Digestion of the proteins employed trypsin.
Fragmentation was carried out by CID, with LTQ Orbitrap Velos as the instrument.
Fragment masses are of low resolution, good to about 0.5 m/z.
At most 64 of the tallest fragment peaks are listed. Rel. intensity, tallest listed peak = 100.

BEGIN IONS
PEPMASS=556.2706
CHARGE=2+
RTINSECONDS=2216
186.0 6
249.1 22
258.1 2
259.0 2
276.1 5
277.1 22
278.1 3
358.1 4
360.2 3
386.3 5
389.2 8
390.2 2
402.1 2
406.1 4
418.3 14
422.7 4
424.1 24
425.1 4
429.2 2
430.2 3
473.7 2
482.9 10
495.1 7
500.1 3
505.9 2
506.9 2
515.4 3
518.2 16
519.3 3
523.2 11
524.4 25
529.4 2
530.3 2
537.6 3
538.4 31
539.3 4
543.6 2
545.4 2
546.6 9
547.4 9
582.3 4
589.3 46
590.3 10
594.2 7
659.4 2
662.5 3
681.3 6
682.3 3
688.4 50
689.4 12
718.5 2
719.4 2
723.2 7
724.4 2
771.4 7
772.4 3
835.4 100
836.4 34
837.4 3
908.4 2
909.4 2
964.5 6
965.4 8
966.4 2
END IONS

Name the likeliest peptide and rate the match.
- FEM(+15.99)VAEIEK	high, 99%

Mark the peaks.
- 249.1: a2
- 258.1: y2-18
- 276.1: y2
- 277.1: b2
- 389.2: y3
- 390.2: y3 M+1
- 406.1: b3-18
- 418.3: y7^2+
- 424.1: b3
- 425.1: b3 M+1
- 482.9: y8^2+
- 500.1: y4-18
- 518.2: y4
- 519.3: y4 M+1
- 523.2: b4
- 589.3: y5
- 590.3: y5 M+1
- 594.2: b5
- 688.4: y6
- 689.4: y6 M+1
- 723.2: b6
- 724.4: b6 M+1
- 835.4: y7
- 964.5: y8
- 965.4: b8
- 966.4: b8 M+1

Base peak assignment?
The peak at m/z 835.4 is y7: the last 7 residues (MVAEIEK), charge 1+.